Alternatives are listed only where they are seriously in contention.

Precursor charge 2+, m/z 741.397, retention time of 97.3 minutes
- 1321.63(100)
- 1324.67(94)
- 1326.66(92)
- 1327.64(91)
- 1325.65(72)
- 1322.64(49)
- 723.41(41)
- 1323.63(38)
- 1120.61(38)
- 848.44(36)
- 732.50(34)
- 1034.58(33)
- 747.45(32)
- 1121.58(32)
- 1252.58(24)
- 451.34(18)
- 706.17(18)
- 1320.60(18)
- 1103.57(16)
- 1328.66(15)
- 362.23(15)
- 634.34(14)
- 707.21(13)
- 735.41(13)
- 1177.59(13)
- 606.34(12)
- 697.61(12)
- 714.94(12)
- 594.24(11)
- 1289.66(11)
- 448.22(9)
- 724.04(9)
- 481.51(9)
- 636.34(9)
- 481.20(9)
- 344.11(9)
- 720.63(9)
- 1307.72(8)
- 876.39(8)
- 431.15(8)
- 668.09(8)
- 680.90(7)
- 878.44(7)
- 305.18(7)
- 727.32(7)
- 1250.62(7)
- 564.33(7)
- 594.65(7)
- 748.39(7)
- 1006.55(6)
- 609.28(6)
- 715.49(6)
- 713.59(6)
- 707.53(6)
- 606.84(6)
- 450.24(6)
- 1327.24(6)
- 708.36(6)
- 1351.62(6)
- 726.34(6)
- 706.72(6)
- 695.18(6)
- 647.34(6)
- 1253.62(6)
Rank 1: [TMTpro]-GPFELWSWR (99%)
Chemical formula: C66[13C]7H101N15[15N]2O16
Calculated monoisotopic mass: 1480.7788 Da
Share of listed intensity explained: 24%
Bond coverage: 6 of 8
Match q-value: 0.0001
Protein: Putative transcriptional regulatory protein (KY5_1015c, A0A291Q3D6)
Protein's organism: Streptomyces formicae
Fragment ions:
ion	m/z
y3	448.22
y4	634.34
y5	747.45
y6	876.39
y8	1120.61
b1	362.23
b3	606.34
b4	735.41
b5	848.44
b6	1034.58
b8	1307.72
y2-NH3	344.11
y3-NH3	431.15
b8-H2O	1289.66
b7-H2O or y8-NH3	1103.57
parent-H2O 2+	732.50
y5 isotope	748.39

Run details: Organism: Streptomyces formicae. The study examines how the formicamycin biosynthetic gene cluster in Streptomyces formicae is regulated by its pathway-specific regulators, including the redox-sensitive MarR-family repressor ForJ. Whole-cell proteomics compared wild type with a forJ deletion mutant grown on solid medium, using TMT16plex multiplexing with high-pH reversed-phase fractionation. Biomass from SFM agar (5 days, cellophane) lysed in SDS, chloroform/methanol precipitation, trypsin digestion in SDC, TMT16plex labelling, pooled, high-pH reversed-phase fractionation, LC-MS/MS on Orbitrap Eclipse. Experimental condition: material: whole-cell biomass; medium: SFM agar; time: 5 days growth. The protein sample was treated with trypsin for digestion. Fragmentation was carried out by CID, with Orbitrap Eclipse as the instrument. Fragment masses are of low resolution, good to about 0.5 m/z.